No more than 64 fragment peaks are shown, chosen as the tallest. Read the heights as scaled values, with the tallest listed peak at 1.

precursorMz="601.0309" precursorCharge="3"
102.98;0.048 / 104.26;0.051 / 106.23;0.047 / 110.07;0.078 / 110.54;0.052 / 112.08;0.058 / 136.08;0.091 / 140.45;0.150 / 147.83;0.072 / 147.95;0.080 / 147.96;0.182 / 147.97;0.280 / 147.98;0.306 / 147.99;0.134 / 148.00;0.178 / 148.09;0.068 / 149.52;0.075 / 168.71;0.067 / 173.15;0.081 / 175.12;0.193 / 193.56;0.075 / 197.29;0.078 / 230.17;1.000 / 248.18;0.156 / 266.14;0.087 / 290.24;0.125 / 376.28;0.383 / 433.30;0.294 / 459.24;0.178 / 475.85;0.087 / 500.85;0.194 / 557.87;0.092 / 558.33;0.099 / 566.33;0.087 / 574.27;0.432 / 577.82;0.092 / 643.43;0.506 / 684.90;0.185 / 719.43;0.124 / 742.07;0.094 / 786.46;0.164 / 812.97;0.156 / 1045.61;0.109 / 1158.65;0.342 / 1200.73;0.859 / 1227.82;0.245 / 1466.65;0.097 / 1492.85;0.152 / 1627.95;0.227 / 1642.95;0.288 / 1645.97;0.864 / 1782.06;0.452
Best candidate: (tmt)-NDDINK(tmt)PLGK(tmt) (0.99)
Formula: C71[13C]12H140N17[15N]3O23
Calculated monoisotopic mass: 1800.0714 Da
Mass error: -0.3 ppm
Cleavages seen: 7 of 9
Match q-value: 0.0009
Fragment ions: {"y(1)": 376.28, "y(2)": 433.30, "y(4)": 643.43, "y(5)++": 500.85, "y(6)++": 557.87, "y(7)": 1227.82, "b(2)": 459.24, "b(3)": 574.27, "b(6)": 1158.65, "b(8)++": 684.90, "tag ion": 230.17}

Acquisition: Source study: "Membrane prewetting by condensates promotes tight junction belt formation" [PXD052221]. Biological source: Canis lupus familiaris. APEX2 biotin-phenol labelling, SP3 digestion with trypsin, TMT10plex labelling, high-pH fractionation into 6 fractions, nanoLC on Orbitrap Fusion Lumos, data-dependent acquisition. Experimental condition: strain: MDCK-II. The protein sample was treated with trypsin for digestion. The spectra were recorded on Orbitrap Fusion Lumos.